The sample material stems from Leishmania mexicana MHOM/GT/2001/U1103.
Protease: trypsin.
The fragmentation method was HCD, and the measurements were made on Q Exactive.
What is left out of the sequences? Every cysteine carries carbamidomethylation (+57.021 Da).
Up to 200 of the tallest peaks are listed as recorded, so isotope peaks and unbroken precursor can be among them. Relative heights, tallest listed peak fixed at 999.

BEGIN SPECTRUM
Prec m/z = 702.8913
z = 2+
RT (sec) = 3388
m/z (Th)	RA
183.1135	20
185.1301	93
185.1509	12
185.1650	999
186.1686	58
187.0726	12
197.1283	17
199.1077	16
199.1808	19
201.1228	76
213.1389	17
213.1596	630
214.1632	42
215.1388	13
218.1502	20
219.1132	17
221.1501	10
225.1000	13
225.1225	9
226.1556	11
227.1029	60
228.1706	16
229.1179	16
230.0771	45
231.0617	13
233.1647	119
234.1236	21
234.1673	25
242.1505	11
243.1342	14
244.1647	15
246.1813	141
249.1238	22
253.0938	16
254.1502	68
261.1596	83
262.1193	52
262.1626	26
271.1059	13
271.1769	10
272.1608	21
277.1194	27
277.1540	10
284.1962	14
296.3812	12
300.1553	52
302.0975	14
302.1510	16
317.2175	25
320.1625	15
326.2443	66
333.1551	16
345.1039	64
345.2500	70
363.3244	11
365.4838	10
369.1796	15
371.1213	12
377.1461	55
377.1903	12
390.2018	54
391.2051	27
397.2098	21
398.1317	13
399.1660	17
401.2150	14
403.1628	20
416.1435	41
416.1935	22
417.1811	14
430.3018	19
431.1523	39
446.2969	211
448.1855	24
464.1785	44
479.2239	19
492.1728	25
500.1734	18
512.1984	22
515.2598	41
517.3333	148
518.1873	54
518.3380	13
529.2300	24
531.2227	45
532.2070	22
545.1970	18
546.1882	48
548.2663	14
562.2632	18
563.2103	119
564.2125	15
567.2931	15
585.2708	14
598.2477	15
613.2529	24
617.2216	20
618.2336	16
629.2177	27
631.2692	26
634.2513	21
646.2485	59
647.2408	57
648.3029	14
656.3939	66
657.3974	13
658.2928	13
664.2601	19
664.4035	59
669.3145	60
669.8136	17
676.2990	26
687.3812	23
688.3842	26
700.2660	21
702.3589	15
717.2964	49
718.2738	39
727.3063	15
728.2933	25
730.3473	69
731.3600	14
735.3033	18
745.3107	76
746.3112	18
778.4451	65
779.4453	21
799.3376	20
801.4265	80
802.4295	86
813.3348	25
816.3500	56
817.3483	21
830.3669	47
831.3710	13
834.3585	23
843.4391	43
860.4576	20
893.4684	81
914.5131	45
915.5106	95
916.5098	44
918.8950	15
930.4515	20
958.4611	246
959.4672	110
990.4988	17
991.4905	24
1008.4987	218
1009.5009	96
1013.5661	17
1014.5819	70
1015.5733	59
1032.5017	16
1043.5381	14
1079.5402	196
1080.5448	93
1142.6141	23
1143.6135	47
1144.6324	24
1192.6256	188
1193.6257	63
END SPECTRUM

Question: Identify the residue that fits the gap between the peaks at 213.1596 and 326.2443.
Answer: They sit 113.0847 apart, and that matches leucine or isoleucine (L/I) (residue mass 113.0841).

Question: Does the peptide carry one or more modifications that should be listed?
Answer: No modification to report.

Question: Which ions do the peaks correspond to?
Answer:
183.1135 TV-H2O internal
185.1301 LA internal
185.1650 a2
186.1686 a2 13C
187.0726 AD internal
201.1228 TV internal
213.1596 b2
214.1632 b2 13C
219.1132 FA internal
228.1706 y2-H2O
230.0771 DN internal
231.0617 DD internal
234.1236 NF-CO internal
246.1813 y2
254.1502 ATV-H2O internal
262.1193 NF internal
272.1608 ATV internal
284.1962 VLA internal
300.1553 LAD internal
302.0975 ADD internal
302.1510 FAT-H2O internal
320.1625 FAT internal
326.2443 b3
333.1551 NFA internal
345.1039 DDN internal
345.2500 y3
377.1461 DNF internal
416.1435 ADDN internal
446.2969 y4
448.1855 DNFA internal
492.1728 DDNF internal
517.3333 y5
518.3380 y5 13C
664.4035 y6
778.4451 y7
779.4453 y7 13C
893.4684 y8
1008.4987 y9
1009.5009 y9 13C
1079.5402 y10
1080.5448 y10 13C
1192.6256 y11
1193.6257 y11 13C

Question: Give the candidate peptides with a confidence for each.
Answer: LVLADDNFATVVK (confidence 99%)

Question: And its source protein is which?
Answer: Calcium-transporting ATPase (LMXM_04_0010, E9AJY3), residues 722 to 734.